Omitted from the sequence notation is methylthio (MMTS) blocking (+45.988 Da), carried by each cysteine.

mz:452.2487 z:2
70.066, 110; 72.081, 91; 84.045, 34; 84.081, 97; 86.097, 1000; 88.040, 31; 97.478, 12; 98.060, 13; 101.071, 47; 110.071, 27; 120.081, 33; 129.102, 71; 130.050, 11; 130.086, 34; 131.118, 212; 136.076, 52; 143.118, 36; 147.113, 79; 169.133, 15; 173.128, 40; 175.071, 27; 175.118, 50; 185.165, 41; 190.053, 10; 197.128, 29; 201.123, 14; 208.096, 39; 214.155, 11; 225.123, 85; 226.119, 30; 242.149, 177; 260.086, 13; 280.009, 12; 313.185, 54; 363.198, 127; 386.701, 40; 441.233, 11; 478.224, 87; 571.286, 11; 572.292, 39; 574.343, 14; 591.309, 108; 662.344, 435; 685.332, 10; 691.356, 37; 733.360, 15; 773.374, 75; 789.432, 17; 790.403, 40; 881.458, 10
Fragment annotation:
- imm(Q-NH3), 84.045
- imm(L/I), 86.097
- imm(D), 88.040
- imm(Q), 101.071
- y1, 175.118
- a2, 214.155
- b2-NH3, 225.123
- b2, 242.149
- b3, 313.185
- y3, 363.198
- y7-H2O^2, 386.701
- y4, 478.224
- y5, 591.309
- y6, 662.344
- y7-NH3, 773.374
- y7, 790.403
Proposed peptide: LQAIDSTR (99%)
Modifications: none; Monoisotopic mass: 902.4821 Da; Error: +0.8 ppm; Matched intensity: 65%; Protein's organism: Saccharomyces cerevisiae

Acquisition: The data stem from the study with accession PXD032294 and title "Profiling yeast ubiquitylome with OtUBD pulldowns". The origin of the sample is Saccharomyces cerevisiae. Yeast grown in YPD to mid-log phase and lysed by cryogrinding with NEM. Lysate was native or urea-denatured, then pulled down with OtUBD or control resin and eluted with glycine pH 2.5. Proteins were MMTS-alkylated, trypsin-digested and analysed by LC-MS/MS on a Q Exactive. The sample: material: whole cell lysate, affinity pulldown eluate; medium: YPD; time: mid-exponential phase. Enzyme: trypsin. The data come from Q Exactive.